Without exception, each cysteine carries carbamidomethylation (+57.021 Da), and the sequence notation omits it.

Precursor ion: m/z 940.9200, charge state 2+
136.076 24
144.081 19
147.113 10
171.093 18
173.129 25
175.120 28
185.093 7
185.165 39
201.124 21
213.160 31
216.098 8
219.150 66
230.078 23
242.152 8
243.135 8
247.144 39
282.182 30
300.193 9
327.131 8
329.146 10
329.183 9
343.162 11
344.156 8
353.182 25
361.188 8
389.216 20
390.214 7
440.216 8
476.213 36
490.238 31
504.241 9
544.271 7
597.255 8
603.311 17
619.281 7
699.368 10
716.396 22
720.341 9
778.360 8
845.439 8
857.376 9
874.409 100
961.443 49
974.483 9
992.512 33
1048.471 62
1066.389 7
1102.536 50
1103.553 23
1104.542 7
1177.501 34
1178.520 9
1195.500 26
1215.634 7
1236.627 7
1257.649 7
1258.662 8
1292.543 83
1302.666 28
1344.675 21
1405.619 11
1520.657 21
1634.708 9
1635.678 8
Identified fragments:
175.120 y1
185.093 internal SP
219.150 a2
230.078 internal ND
247.144 b2
329.146 internal VND
343.162 internal NDI
344.156 b3-NH3
361.188 b3
476.213 b4
490.238 y3
619.281 y4
720.341 y5
857.376 y7-NH3
874.409 y7
961.443 y8
1048.471 y9
1177.501 y10
1292.543 y11
1405.619 y12
1520.657 y13
1634.708 y14
Candidate: FVNDIDESSPGTEWER (prob. 0.99)
Theoretical neutral mass: 1879.8224 Da
Mass error: +1.6 ppm
Share of listed intensity explained: 50%
Bonds covered: 12 of 15
Source protein: Clathrin light chain A (CLTA, P09496)
Location: 198-213
Protein's organism: Homo sapiens
Precursor neutral mass: 1879.825 Da
Stretches of unproven order: F1-V2, P10-G11, W14-E15

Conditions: The sample under study is from Homo sapiens. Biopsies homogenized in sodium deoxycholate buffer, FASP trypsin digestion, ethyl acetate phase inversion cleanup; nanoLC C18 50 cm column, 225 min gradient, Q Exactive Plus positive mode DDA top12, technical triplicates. Sample details: material: colon mucosa biopsy (sigmoid); clinical group: healthy control; method: nanoLC C18, Q Exactive Plus, positive DDA, label-free. Fragmented using HCD.